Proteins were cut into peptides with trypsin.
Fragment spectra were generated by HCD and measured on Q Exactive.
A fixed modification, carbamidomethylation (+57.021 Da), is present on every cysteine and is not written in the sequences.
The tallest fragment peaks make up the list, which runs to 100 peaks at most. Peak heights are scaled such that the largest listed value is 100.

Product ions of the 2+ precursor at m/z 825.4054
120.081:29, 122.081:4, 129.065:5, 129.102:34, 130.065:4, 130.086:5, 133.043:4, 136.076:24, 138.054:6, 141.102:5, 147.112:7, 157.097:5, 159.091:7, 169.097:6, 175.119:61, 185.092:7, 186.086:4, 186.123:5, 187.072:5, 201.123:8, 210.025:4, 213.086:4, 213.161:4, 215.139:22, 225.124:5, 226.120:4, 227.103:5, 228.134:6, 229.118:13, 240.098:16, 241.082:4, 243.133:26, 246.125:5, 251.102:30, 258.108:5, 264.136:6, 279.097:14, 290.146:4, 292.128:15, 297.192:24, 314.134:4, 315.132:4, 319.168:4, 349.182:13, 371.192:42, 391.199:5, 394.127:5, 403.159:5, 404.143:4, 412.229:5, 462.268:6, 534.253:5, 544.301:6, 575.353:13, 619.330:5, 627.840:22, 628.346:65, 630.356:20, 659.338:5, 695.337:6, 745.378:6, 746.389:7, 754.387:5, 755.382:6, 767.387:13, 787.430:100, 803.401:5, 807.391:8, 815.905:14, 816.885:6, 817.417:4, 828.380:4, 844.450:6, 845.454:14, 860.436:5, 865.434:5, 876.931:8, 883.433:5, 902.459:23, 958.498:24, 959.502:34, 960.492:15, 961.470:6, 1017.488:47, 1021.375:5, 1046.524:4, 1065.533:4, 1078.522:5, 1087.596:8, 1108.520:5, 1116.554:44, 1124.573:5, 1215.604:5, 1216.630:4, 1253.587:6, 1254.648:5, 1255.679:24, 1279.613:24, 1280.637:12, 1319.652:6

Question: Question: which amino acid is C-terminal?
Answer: Arginine, symbol R.

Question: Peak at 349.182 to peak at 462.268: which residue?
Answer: Gap: 113.086 | Match: leucine or isoleucine (L/I) | Residue mass: 113.084

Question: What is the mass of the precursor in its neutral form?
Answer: Applying (m/z − 1.00728) × 2 yields 1648.796 Da.

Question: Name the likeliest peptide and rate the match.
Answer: IEQYVDDPDLLSSR (confidence 0.99)

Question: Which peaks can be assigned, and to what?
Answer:
  136.076 immonium Y
  175.119 y1
  215.139 a2
  225.124 b2-H2O
  243.133 b2
  349.182 y3
  371.192 b3
  391.199 internal QYV
  462.268 y4
  534.253 b4
  575.353 y5
  695.337 y12-H2O^2
  787.430 y7
  816.885 parent-NH3^2
  902.459 y8
  1017.488 y9
  1116.554 y10
  1279.613 y11

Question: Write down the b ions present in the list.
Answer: b2, b3 and b4.

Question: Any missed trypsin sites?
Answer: Missed cleavages: none.